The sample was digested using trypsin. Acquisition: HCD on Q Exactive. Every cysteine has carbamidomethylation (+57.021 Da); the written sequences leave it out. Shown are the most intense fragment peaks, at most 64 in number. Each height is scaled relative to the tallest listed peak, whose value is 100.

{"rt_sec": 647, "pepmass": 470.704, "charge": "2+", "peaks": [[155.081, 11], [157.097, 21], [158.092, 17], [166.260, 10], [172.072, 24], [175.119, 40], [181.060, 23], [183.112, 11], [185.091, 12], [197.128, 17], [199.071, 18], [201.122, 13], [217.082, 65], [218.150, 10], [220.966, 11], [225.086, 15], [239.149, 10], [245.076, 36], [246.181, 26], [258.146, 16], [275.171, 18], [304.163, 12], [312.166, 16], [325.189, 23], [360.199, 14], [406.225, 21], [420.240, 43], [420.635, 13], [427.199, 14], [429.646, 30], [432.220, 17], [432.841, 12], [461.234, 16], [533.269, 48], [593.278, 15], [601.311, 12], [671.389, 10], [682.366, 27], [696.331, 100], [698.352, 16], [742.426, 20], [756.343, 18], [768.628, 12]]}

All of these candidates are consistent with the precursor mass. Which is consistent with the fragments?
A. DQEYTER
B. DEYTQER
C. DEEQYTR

Candidate B, DEYTQER. b and y ions matched: 2 for A, 6 for B and 3 for C.

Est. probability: 0.99
Fragment annotation: 158.092 y1-NH3+; 175.119 y1+; 217.082 a2+; 245.076 b2+; 304.163 y2+; 432.220 y3+; 533.269 y4+; 696.331 y5+